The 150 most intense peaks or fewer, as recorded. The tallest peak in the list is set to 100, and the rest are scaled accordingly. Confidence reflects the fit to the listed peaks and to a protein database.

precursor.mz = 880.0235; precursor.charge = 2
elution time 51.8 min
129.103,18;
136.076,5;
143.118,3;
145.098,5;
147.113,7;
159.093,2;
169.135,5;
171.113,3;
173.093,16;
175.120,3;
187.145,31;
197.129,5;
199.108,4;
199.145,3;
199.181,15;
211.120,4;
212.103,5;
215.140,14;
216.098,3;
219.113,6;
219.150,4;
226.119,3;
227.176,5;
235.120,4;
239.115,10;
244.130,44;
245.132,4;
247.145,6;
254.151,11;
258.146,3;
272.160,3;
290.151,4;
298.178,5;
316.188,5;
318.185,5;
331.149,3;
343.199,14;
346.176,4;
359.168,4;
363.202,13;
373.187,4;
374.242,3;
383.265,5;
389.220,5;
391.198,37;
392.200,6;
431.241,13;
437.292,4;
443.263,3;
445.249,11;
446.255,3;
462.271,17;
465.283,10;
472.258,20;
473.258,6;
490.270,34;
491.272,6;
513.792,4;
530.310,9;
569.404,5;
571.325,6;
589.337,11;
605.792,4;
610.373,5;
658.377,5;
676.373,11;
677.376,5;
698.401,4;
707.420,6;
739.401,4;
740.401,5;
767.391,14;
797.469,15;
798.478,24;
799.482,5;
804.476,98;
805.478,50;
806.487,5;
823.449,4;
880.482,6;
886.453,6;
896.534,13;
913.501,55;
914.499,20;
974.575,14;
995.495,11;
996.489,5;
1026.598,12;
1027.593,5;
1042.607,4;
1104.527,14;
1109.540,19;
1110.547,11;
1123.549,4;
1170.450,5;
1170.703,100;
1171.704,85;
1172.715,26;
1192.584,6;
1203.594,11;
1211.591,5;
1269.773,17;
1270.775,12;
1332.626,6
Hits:
- TAAFVVPVGLPPHVVQK (firm)
PTMs: none | Error: +7.5 ppm | Cleavages seen: 11 of 16 | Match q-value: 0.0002 | Taxon: Dictyostelium discoideum
Annotated peaks: 1170.703 y11, 804.476 y7, 1171.704 y11 M+1, 805.478 y7 M+1, 244.130 b3, 391.198 b4, 490.270 b5, 1172.715 y11 M+2, 472.258 b5-18, 129.103 y1-18, 1269.773 y12, 462.271 a5, 173.093 b2, 974.575 y9, 363.202 a4, 431.241 int. PPHV, 1270.775 y12 M+1, 254.151 int. PVG, 589.337 b6, 530.310 int. PPHVV, 147.113 y1, 473.258 b5-18 M+1, 707.420 y6, 491.272 b5 M+1, 392.200 b4 M+1, 219.113 int. AF, 247.145 int. FV, 571.325 b6-18, 389.220 int. AAFV, 610.373 y5, 318.185 int. AFV, 169.135 int. VP-28, 806.487 y7 M+2, 197.129 int. VP, 145.098 a2, 219.150 int. FV-28, 245.132 b3 M+1, 373.187 b4-18, 235.120 int. PH, 290.151 int. AAF, 374.242 y3, 258.146 y2-17, 143.118 int. GL-28, 199.145 int. VV, 171.113 int. GL, 226.119 b3-18
Further peaks fit a co-eluting peptide: TITLEVEGSDNIENVK (2+), giving 215.140 b2, 316.188 b3, 1104.527 y10, 1203.594 y11, 1332.626 y12

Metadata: Sample origin: Dictyostelium discoideum. The study identifies the PripA-TbcrA complex acting as a Rab GAP cascade during macropinosome maturation in Dictyostelium. Proteins bound to PripA-GFP were pulled down with anti-GFP beads, separated by SDS-PAGE, and each lane was cut into three slices for LC-MS/MS. Proteins were digested with trypsin. Which instrument and fragmentation? Q Exactive and HCD.